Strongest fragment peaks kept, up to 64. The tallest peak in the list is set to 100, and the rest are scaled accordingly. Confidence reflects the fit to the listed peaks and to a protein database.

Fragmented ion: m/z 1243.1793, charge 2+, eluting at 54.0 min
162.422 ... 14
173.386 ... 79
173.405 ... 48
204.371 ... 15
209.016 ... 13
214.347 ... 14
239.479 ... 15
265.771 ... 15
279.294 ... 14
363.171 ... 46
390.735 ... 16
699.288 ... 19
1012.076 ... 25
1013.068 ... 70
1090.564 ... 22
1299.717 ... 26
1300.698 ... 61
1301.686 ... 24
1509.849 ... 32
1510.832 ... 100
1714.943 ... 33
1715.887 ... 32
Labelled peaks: 1090.564 = y10 | 1300.698 = y12 +PL | 1510.832 = y14 +PI | 1714.943 = y16 +GF | 363.171 = b3 +YQA
Suggested sequence: YQAVPVLGFPIPLPGDAFQ[+0.9840]VLSR - 50%

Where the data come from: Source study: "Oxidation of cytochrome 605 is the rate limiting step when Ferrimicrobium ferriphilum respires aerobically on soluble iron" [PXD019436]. Source organism: Ferrimicrobium acidiphilum DSM 19497. The sample: run type: fraction series; strain: DSM 19497; material: cells; fraction: basic reverse phase fraction 07. The peptides result from digestion with trypsin. Setup: Orbitrap Fusion, HCD.